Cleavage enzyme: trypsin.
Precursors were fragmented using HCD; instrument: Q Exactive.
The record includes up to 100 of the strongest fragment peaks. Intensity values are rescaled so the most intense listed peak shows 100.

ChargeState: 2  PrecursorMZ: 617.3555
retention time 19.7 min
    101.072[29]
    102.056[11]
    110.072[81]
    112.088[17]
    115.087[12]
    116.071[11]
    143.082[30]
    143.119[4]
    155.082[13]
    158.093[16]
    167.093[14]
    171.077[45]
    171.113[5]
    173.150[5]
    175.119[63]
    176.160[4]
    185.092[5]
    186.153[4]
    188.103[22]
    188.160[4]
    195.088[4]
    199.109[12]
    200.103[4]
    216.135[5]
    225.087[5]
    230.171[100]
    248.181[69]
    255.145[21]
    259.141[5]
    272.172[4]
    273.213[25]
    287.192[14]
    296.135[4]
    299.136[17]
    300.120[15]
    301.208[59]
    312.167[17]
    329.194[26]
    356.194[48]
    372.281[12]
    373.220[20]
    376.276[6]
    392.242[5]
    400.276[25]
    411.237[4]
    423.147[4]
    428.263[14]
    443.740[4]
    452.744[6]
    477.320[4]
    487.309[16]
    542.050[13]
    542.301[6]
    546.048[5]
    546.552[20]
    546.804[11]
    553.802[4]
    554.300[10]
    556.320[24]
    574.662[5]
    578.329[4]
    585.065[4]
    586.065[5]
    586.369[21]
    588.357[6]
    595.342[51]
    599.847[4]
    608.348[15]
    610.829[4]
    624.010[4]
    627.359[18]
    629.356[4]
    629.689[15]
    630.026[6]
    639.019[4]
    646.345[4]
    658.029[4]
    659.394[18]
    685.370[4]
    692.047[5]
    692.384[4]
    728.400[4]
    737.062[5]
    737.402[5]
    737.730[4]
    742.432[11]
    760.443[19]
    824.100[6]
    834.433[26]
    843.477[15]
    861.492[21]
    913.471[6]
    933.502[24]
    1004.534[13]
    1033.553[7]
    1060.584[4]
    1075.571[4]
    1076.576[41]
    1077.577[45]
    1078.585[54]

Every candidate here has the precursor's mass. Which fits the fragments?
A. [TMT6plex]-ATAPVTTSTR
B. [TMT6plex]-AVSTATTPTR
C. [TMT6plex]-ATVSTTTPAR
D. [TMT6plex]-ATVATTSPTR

Best fit: B

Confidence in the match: confident
What each peak is: imm(R-NH3) 112.088; y1-NH3 158.093; y1 175.119; whole tag 230.171; y2-NH3 259.141; a1 273.213; b1 301.208; y3-NH3 356.194; a2 372.281; y3 373.220; b2 400.276; b3 487.309; b4 588.357; precursor-H2O(2+) 608.348; b5 659.394; b6-H2O 742.432; b6 760.443; y8 834.433; b7-H2O 843.477; b7 861.492; y9 933.502